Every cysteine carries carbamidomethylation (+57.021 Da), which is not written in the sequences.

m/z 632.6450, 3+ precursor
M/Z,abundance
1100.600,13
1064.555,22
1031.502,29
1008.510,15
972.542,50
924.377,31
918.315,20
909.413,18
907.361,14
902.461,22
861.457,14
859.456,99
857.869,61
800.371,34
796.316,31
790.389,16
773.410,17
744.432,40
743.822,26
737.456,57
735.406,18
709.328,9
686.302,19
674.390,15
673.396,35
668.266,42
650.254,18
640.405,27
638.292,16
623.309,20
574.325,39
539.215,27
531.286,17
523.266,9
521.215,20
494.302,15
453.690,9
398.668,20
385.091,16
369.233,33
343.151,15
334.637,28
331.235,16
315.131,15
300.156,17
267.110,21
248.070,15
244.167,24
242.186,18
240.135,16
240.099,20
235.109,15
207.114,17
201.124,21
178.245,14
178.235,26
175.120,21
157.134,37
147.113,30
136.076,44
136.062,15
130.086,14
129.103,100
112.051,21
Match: EHASNEQQLDAVNEAIK
Match confidence: 90%
Modified residues: none
Molecular formula: C78H126N24O31
Monoisotopic mass: 1894.9021 Da
Mass error: +5.8 ppm
Bond coverage: 11 of 16
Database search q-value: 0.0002
Protein match: Structural maintenance of chromosomes protein 2 (Smc2, Q8CG48)
Location: 832-848
Protein's organism: Mus musculus
Neutral mass: 1894.913 Da
Order not shown by the fragments: E1-H2, A3-N5, N13-E14, A15-I16
Fragment assignments:
- y1 +K, 147.113
- y3 +AI, 331.235
- y5 +NE, 574.325
- y6 +V, 673.396
- y7 +A, 744.432
- y8 +D, 859.456
- y9 +L, 972.542
- y10 +Q, 1100.600
- b2 +EH, 267.110
- b5 +ASN, 539.215
- b6 +E, 668.266
- b6^2, 334.637
- b7 +Q, 796.316
- b7^2, 398.668
- b8 +Q, 924.377
- y1-H2O, 129.103
- y1-NH3, 130.086
- y2-H2O, 242.186
- b5-H2O, 521.215
- b6-H2O, 650.254
- b8-NH3, 907.361
- b8-H2O^2, 453.690
- int LDA, 300.156
- int NEA, 315.131

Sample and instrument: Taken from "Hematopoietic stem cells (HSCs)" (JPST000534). The sample was sourced from Mus musculus. Sample conditions: material: hematopoietic stem cells. Proteins were digested with trypsin. Mass spectrometer used: Orbitrap Fusion Lumos.